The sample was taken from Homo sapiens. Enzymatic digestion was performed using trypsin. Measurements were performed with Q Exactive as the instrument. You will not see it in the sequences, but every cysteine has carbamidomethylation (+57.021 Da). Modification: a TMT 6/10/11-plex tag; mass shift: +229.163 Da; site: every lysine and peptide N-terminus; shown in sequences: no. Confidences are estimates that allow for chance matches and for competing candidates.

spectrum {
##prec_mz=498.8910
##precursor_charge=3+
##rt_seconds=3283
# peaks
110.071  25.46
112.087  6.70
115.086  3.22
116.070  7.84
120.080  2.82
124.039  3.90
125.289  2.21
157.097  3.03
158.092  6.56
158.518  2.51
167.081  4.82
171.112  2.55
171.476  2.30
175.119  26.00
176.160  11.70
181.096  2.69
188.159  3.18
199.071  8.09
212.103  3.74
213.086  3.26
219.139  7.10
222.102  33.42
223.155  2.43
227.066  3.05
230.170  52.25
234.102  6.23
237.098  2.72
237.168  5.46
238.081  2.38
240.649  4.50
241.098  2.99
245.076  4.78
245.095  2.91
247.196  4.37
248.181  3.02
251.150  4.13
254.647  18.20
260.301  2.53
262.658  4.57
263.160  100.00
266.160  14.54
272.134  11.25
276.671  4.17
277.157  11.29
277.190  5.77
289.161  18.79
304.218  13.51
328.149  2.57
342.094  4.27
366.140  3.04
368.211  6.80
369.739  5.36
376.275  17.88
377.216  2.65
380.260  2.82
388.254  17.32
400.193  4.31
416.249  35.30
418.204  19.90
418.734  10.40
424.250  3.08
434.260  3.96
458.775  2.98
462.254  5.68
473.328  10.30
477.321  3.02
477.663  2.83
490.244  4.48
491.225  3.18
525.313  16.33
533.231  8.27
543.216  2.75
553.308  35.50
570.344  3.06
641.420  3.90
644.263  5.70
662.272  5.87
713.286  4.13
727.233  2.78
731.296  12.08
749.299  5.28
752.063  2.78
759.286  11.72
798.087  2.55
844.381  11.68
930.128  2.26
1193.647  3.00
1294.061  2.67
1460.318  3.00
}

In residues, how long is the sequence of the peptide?
Residue count: 9.

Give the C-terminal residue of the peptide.
Arginine, i.e. R.

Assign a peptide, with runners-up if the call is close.
WHLS(+79.97)EDENR
Confidence in the match: near certain, 99%

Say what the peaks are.
110.071 (imm H), 112.087 (imm R-NH3), 158.092 (y1-NH3), 175.119 (y1), 230.170 (cleaved tag), 272.134 (y2-NH3), 277.157 (b2++), 289.161 (y2), 368.211 (b4-H3PO4++), 388.254 (a1), 400.193 (y3-H2O), 416.249 (b1), 418.204 (y3), 490.244 (b6-H3PO4++), 491.225 (y8-H3PO4++), 525.313 (a2), 533.231 (y4), 553.308 (b2), 644.263 (y5-H2O), 662.272 (y5), 731.296 (y6-H3PO4), 844.381 (y7-H3PO4)

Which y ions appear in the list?
y1, y2, y3, y4 and y5.